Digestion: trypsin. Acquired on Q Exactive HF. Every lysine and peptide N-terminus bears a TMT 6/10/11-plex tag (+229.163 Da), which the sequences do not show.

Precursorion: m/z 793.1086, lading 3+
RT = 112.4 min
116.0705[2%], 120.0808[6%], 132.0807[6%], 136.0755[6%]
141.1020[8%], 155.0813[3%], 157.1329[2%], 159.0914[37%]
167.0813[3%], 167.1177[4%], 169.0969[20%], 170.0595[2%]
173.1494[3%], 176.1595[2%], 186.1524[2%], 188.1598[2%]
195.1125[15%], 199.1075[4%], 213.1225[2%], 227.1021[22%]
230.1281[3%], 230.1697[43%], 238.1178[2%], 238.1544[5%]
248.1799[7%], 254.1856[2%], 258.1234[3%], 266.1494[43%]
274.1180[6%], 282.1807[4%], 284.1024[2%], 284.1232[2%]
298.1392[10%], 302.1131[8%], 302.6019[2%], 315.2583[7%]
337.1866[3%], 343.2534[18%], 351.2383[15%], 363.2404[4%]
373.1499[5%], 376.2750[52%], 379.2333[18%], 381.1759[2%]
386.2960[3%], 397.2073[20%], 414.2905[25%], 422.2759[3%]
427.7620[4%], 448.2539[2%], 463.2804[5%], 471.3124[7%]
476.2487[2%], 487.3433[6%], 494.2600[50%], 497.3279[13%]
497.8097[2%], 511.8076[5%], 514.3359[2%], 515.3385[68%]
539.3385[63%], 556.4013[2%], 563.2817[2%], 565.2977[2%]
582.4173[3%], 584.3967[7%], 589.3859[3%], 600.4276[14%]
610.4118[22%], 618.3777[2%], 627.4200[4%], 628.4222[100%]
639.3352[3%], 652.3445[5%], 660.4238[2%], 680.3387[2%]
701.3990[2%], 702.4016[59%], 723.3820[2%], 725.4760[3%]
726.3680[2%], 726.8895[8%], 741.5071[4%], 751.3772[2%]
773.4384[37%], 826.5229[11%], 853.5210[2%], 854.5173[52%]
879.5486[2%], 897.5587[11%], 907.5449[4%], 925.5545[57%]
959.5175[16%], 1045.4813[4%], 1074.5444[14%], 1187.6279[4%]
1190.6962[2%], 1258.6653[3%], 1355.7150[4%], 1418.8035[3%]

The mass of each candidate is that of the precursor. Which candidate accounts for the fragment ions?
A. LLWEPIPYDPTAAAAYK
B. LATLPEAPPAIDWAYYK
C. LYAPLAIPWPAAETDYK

Answer: B (LATLPEAPPAIDWAYYK). Totals of matched b and y ions: 3 for A, 19 for B and 3 for C.

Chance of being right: 0.99
Identified fragments: imm Y (136.0755), internal AP-CO (141.1020), imm W (159.0914), internal PP-CO (167.1177), internal AP (169.0969), internal PP (195.1125), internal PE-CO (199.1075), internal PE (227.1021), internal WA-CO (230.1281), tag ion (230.1697), internal WA (258.1234), internal APP (266.1494), internal DW-CO (274.1180), internal PAI (282.1807), internal PEA (298.1392), internal DW (302.1131), a1 (315.2583), internal APPA (337.1866), b1 (343.2534), internal DWA (373.1499), y1 (376.2750), internal PPAI (379.2333), a2 (386.2960), internal PAID (397.2073), b2 (414.2905), a3 (487.3433), internal PPAID (494.2600), b3-H2O (497.3279), b3 (515.3385), y2 (539.3385), internal PEAPPA (563.2817), a4 (600.4276), b4-H2O (610.4118), b4 (628.4222), internal PPAIDW (680.3387), y3 (702.4016), b5 (725.4760), y10²⁺ (726.8895), y4 (773.4384), a6 (826.5229), b6 (854.5173), a7 (897.5587), b7-H2O (907.5449), b7 (925.5545), y5 (959.5175), y6 (1074.5444), y7 (1187.6279), b10 (1190.6962), y8 (1258.6653), y9 (1355.7150), b12 (1418.8035)